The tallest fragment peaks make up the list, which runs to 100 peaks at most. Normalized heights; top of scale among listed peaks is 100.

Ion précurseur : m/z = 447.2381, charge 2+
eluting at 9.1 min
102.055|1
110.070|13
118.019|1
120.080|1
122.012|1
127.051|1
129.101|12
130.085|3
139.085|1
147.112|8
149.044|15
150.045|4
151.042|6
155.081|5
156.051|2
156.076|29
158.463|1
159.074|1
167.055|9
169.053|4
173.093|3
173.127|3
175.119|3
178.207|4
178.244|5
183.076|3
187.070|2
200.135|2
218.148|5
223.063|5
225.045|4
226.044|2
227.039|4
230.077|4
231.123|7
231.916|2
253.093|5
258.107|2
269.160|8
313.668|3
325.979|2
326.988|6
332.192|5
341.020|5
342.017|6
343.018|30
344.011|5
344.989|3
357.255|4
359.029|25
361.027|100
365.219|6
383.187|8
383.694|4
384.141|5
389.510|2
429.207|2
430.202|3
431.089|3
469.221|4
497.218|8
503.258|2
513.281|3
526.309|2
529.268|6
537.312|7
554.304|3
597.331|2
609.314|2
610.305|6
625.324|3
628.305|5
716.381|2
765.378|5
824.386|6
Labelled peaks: 156.076 is y1 +H, 269.160 is y2 +L, 513.281 is y4 +MI, 628.305 is y5 +D, 765.378 is y6 +H, 383.187 is y6^2, 625.324 is b5, 610.305 is y5-H2O, 110.070 is imm. H
Suggested sequence: KHDMILH
Estimated probability: 95%
PTMs: none | Error: +3.1 ppm | Intensity explained: 16% | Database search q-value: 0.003 | Neutral mass: 892.462 Da | Stretches of unproven order: M4-I5

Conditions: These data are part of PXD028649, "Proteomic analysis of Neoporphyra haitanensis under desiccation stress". The biological source of the sample is Pyropia haitanensis. Sample details: material: thalli; treatment: hydrated (control). enzyme=trypsin. Mass spectrometer Orbitrap Fusion Lumos, fragmentation HCD.